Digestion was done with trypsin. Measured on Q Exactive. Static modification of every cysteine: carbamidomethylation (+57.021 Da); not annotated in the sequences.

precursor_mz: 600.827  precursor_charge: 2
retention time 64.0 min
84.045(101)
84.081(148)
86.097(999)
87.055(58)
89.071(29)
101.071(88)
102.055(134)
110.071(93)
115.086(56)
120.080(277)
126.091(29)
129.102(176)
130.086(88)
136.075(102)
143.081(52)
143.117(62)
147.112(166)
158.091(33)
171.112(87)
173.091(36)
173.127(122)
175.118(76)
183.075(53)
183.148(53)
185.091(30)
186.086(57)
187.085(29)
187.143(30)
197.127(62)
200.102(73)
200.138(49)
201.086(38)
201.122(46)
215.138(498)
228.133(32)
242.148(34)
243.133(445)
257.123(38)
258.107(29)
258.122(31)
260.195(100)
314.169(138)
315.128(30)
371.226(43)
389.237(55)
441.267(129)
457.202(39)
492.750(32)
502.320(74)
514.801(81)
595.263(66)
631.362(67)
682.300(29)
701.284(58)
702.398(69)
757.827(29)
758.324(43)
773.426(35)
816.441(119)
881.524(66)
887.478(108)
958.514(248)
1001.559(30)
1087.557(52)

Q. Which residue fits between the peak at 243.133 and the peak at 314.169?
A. That is a gap of 71.036, so it matches alanine (A) (residue mass 71.037).

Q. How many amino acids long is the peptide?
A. Number of residues: 11.

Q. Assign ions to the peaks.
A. 147.112 -> y1 | 260.195 -> y2 | 389.237 -> y3 | 502.320 -> y4 | 631.362 -> y5 | 702.398 -> y6 | 816.441 -> y7 | 887.478 -> y8 | 958.514 -> y9 | 1087.557 -> y10 | 243.133 -> b2 | 314.169 -> b3 | 129.102 -> y1-H2O | 130.086 -> y1-NH3 | 371.226 -> y3-H2O | 682.300 -> b7-NH3 | 215.138 -> a2 | 115.086 -> internal AA-CO | 143.081 -> internal AA | 158.091 -> internal AN-CO | 173.091 -> internal EA-CO | 183.075 -> internal EA-H2O | 186.086 -> internal AN | 201.086 -> internal EA | 257.123 -> internal AAN | 315.128 -> internal NAE | 84.045 -> Imm-E-H2O | 84.081 -> Imm-K-NH3 | 86.097 -> Imm-L/I | 87.055 -> Imm-N | 102.055 -> Imm-E

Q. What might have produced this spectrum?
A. LEAANAELELK
Confidence in the match: very strong, 99%
Alternatives: none close